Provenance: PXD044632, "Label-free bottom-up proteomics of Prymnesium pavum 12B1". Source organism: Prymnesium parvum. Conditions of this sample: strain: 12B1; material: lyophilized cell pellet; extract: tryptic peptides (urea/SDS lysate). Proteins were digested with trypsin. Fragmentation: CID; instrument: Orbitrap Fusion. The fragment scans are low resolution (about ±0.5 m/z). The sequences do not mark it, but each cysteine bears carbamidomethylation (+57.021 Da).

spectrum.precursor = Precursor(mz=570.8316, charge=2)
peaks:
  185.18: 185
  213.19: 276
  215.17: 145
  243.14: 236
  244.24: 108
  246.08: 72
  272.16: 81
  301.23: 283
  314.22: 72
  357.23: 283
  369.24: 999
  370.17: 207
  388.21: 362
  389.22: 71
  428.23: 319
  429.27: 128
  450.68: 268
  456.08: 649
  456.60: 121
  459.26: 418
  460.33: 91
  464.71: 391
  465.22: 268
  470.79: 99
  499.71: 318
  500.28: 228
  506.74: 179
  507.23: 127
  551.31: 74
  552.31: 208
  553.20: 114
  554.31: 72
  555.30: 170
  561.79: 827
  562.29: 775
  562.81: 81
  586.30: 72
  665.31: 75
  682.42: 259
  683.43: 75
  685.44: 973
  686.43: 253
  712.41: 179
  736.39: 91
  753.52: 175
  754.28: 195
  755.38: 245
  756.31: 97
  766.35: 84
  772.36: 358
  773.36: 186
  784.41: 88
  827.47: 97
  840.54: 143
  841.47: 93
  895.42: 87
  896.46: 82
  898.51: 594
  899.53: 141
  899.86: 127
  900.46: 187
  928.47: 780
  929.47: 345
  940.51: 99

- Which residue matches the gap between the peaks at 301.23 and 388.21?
  The match is serine (S): gap 86.98, residue mass 87.03.

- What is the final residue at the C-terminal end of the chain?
  Lysine, symbol K.

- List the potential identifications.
  1) LENVLLASGPK, 99%

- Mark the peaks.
  301.23 = y3, 388.21 = y4, 459.26 = y5, 685.44 = y7, 784.41 = y8, 898.51 = y9, 243.14 = b2, 357.23 = b3, 682.42 = b6, 753.52 = b7, 840.54 = b8, 555.30 = y6-NH3, 551.31 = b5-H2O, 552.31 = b5-NH3, 665.31 = b6-NH3, 736.39 = b7-NH3, 215.17 = a2, 428.23 = a4, 561.79 = precursor-H2O++, 389.22 = y4 isotope, 460.33 = y5 isotope, 683.43 = b6 isotope, 686.43 = y7 isotope, 841.47 = b8 isotope, 899.53 = y9 isotope

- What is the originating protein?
  Protein kinase domain-containing protein (AB1Y20_013284, A0AB34IL67), residues 131 to 141.